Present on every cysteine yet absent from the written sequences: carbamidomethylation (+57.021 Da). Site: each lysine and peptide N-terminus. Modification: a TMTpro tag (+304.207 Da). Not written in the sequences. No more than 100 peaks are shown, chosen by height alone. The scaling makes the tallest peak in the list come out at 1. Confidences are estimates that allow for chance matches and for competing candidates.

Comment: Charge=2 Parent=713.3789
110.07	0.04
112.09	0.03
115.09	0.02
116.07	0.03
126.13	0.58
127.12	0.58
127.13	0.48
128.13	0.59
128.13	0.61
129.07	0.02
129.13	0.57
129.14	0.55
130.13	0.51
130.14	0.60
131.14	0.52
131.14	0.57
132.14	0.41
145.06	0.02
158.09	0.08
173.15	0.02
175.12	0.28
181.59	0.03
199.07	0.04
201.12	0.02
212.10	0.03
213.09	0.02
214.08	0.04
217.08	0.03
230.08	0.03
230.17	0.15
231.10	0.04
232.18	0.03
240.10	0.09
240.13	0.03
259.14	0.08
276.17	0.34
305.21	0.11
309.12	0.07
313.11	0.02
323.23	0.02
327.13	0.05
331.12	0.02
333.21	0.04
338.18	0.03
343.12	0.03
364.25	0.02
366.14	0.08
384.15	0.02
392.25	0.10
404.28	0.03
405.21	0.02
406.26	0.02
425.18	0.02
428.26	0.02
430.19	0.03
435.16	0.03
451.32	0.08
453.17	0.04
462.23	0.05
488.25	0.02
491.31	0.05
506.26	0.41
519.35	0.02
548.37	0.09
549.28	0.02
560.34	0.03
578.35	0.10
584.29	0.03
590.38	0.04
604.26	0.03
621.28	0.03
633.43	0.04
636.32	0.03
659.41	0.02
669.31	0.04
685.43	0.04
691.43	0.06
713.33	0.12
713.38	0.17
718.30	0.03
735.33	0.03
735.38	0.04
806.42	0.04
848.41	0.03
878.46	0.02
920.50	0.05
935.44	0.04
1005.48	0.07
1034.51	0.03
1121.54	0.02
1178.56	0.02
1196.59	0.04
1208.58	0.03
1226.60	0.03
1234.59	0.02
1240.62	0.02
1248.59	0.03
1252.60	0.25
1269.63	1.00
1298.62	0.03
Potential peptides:
  SVSLNDTETR (99%)
Modified residues: only the fixed ones
Elemental formula: C52[13C]7H101N15[15N]2O23
Monoisotopic mass: 1424.7432 Da
Error: +0.0 ppm
Share of listed intensity explained: 72%
Cleavages seen: 9 of 9
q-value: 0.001
Source protein: Vesicle-associated membrane protein-associated protein A (Vapa, Q9WV55)
Organism: Mus musculus
Precursor neutral mass: 1424.743 Da
Assigned peaks: 175.12 (y1 +R) | 276.17 (y2 +T) | 405.21 (y3 +E) | 506.26 (y4 +T) | 621.28 (y5 +D) | 735.33 (y6 +N) | 848.41 (y7 +L) | 935.44 (y8 +S) | 1034.51 (y9 +V) | 392.25 (b1 +S) | 491.31 (b2 +V) | 578.35 (b3 +S) | 691.43 (b4 +L) | 920.50 (b6 +ND) | 158.09 (y1-NH3) | 259.14 (y2-NH3) | 488.25 (y4-H2O) | 604.26 (y5-NH3) | 718.30 (y6-NH3) | 560.34 (b3-H2O) | 364.25 (a1) | 713.38 (precursor 2+) | 313.11 (internal NDT-H2O) | 331.12 (internal NDT) | 430.19 (internal SLND) | 112.09 (R-NH3 immonium) | 305.21 (intact tag) | 126.13 (reporter ion) | 127.12 (reporter ion) | 127.13 (reporter ion) | 128.13 (reporter ion) | 128.13 (reporter ion) | 129.13 (reporter ion) | 129.14 (reporter ion) | 130.13 (reporter ion) | 130.14 (reporter ion) | 131.14 (reporter ion) | 131.14 (reporter ion) | 132.14 (reporter ion)

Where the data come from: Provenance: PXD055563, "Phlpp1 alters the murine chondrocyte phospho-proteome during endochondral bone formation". Source organism: Mus musculus. The sample: material: chondrocytes; extract: total protein (unenriched); fraction: 07. Cleavage enzyme: trypsin. Source instrument: Orbitrap Fusion Lumos.